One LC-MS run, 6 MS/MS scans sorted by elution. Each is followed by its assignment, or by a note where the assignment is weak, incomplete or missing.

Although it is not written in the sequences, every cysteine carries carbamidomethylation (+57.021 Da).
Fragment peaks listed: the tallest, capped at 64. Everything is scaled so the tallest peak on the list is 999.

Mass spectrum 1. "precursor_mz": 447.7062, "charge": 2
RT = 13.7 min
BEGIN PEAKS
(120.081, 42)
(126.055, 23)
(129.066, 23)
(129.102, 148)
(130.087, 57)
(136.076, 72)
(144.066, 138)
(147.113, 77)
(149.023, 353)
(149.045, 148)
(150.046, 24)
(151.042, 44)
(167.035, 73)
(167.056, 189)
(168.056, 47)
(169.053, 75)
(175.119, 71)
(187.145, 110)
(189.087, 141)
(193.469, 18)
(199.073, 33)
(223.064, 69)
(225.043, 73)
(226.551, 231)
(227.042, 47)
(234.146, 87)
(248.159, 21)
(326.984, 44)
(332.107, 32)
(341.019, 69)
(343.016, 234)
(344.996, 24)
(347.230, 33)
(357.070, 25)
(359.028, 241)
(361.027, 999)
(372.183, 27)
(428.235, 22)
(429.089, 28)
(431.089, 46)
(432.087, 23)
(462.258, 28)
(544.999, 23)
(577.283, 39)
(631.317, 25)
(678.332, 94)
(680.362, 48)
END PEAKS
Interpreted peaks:
  129.102 y1-H2O
  130.087 y1-NH3
  147.113 y1
  189.087 a2
  199.073 b2-H2O
  234.146 y2
  347.230 y3
  462.258 y4
  577.283 y5
  678.332 y6
Matches:
1. DTTDDLSK	90%
Elemental formula: C35H59N9O18
Backbone bonds with an ion: 6 of 7
Protein match: NEDD8-activating enzyme E1 regulatory subunit (FOMPIDRAFT_62763, S8EB36)
Neutral mass: 893.398 Da

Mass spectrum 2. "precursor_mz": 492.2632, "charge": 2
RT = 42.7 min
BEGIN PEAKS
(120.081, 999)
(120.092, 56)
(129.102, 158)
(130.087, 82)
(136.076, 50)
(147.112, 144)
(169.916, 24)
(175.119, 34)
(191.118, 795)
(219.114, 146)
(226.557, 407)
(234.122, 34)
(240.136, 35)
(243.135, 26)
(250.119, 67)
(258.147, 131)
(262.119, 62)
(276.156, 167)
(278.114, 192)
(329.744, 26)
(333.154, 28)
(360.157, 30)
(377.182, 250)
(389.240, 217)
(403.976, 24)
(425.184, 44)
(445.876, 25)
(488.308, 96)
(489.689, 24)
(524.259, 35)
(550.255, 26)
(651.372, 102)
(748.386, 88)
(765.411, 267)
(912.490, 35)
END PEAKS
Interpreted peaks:
  120.081 Imm-F
  129.102 y1-H2O
  130.087 y1-NH3
  136.076 Imm-Y
  147.112 y1
  191.118 a2
  219.114 b2
  234.122 FN-CO internal
  243.135 IE internal
  250.119 NY-CO internal
  258.147 y2-H2O
  262.119 FN internal
  276.156 y2
  278.114 NY internal
  333.154 b3
  377.182 NYV internal
  389.240 y3
  425.184 FNY internal
  488.308 y4
  651.372 y5
  748.386 y6-NH3
  765.411 y6
  912.490 y7
Matches:
1. AFNYVIEK	99%
Elemental formula: C47H70N10O13
Backbone bonds with an ion: 7 of 7
Neutral mass: 982.512 Da

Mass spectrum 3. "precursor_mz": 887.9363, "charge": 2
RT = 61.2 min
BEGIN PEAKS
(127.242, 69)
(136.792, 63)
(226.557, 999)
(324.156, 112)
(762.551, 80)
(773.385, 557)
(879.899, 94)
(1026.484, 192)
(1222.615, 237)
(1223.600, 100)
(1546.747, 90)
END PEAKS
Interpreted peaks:
  324.156 PPE internal
  773.385 y13 2+
  1026.484 y8
  1222.615 y10
Matches:
1. QTPPEPVPESEVYFR	60%
Neutral mass: 1773.858 Da

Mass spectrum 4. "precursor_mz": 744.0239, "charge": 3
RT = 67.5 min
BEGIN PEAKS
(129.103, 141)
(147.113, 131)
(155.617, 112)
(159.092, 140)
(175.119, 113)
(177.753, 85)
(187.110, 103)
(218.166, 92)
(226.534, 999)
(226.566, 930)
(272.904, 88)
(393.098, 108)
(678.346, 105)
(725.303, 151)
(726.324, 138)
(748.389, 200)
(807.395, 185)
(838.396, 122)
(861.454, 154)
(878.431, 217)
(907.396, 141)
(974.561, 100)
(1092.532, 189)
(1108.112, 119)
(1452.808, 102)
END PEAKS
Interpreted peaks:
  129.103 y1-H2O
  147.113 y1
  678.346 y6
  807.395 y7
  838.396 b7
  878.431 y8
  1092.532 y10
Matches:
1. TIHEEEVSNVDVAESMAELK	90%
Elemental formula: C93H152N24O37S
Backbone bonds with an ion: 6 of 19
Protein match: Kinesin motor domain-containing protein (FOMPIDRAFT_1021204, S8FYL1)
Neutral mass: 2229.050 Da

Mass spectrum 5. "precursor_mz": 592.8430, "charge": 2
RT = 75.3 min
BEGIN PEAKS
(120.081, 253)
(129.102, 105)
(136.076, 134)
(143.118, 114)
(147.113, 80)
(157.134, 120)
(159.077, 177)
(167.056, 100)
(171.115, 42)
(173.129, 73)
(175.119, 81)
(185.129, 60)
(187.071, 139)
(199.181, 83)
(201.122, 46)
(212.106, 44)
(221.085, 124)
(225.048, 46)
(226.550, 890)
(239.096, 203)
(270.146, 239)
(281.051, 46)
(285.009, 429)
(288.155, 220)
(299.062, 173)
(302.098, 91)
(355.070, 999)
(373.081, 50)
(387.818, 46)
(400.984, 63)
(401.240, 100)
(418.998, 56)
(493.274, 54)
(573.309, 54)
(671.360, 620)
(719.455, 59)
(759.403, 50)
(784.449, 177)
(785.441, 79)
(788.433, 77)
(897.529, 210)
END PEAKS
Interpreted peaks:
  175.119 y1
  270.146 b3-H2O
  288.155 b3
  401.240 b4
  671.360 y5
  784.449 y6
  897.529 y7
Matches:
1. SSIIIPNVWR	90%
Elemental formula: C55H89N15O14
Backbone bonds with an ion: 4 of 9
Protein match: Cytochrome P450 (FOMPIDRAFT_1134729, S8F5U1)
Neutral mass: 1183.671 Da

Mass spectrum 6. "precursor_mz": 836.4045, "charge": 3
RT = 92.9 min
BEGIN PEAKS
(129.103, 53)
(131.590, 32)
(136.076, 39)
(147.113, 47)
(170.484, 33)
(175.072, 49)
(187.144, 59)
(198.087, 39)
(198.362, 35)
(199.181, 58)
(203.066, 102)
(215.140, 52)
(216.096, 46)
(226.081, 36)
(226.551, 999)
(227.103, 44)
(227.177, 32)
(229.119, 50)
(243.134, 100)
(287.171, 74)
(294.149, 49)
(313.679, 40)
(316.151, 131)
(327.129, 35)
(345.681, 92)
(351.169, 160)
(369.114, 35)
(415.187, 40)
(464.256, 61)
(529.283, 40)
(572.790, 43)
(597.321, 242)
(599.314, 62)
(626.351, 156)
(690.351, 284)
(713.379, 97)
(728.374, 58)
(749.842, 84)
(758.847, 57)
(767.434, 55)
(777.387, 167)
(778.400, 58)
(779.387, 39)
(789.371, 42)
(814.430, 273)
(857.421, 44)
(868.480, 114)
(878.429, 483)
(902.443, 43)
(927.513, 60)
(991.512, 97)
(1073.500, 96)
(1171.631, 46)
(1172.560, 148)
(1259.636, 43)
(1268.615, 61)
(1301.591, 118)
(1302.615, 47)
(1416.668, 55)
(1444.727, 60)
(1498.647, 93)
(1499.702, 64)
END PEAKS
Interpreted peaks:
  129.103 y1-H2O
  136.076 Imm-Y
  147.113 y1
  175.072 a2
  203.066 b2
  287.171 y3-CH4SO
  294.149 y2
  313.679 y6-CH4SO 2+
  316.151 b3
  345.681 y6 2+
  351.169 y3
  464.256 y4
  626.351 y6-CH4SO
  690.351 y6
  713.379 y7-CH4SO
  749.842 b13-H2O 2+
  758.847 b13 2+
  777.387 y7
  814.430 y8-CH4SO
  878.429 y8
  927.513 y9-CH4SO
  991.512 y9
  1073.500 b9
  1172.560 b10
  1301.591 b11
Matches:
1. SDLESYIHQVENTITSPEIGM[+15.9949]K	99%
Elemental formula: C107H171N27O40S
Backbone bonds with an ion: 13 of 21
Neutral mass: 2506.192 Da

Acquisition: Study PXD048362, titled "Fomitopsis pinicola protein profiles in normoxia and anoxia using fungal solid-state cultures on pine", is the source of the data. Biological source: Fomitopsis pinicola. enzyme=trypsin. For these measurements the instrument was Orbitrap Exploris 480.